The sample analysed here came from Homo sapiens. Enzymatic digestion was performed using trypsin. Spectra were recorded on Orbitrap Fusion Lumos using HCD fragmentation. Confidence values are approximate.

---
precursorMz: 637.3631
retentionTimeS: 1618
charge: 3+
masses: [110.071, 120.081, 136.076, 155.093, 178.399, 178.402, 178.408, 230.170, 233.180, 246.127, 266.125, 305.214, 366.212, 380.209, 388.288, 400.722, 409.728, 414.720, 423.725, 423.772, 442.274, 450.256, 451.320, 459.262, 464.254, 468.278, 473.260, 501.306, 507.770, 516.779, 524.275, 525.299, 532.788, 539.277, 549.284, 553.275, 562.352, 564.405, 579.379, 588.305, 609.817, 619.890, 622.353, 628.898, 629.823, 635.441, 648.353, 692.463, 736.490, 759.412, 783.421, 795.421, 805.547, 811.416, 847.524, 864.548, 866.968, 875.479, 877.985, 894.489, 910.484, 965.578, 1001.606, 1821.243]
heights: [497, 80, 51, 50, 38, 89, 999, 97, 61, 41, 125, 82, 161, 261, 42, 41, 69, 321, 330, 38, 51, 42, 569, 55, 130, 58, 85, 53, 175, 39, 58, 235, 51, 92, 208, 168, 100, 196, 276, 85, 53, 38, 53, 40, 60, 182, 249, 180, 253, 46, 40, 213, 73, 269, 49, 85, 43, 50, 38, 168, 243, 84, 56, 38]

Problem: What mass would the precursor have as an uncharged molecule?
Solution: Take the m/z, subtract 1.00728, multiply what remains by 3, and you get 1909.067 Da.

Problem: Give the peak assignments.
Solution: 451.320 = y1, 579.379 = y2, 692.463 = y3, 805.547 = y4, 965.578 = y5, 468.278 = b1, 525.299 = b2, 622.353 = b3, 759.412 = b4, 380.209 = b4 2+, 423.725 = b5 2+, 473.260 = b6 2+, 553.275 = b7 2+, 609.817 = b8 2+, 562.352 = y2-NH3, 414.720 = b5-H2O 2+, 464.254 = b6-H2O 2+, 110.071 = imm(H), 136.076 = imm(Y), 305.214 = whole tag

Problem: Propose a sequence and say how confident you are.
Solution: (+304.21)-YGPHSVC(+57.02)LIQK(+304.21) (99%)

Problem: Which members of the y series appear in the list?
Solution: y1, y2, y3, y4 and y5.